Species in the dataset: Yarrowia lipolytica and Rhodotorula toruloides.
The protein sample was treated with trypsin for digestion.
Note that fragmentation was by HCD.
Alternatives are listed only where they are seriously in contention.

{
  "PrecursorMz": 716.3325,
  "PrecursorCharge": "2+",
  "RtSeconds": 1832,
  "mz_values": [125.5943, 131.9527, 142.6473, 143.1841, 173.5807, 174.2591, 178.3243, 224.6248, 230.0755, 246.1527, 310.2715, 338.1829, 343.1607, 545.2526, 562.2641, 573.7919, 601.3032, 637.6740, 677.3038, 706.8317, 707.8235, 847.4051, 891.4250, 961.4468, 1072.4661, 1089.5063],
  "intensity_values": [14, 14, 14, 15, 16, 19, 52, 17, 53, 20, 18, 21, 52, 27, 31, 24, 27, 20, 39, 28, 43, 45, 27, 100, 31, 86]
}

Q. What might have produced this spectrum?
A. {"NDIQNGLDSHYR": "almost certain"}

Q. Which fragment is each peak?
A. 230.0755 is b2, 338.1829 is y2, 343.1607 is b3, 545.2526 is y9++, 562.2641 is y4, 677.3038 is y5, 707.8235 is parent-NH3++, 847.4051 is y7, 961.4468 is y8, 1072.4661 is y9-NH3, 1089.5063 is y9

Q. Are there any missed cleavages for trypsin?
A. The peptide contains none.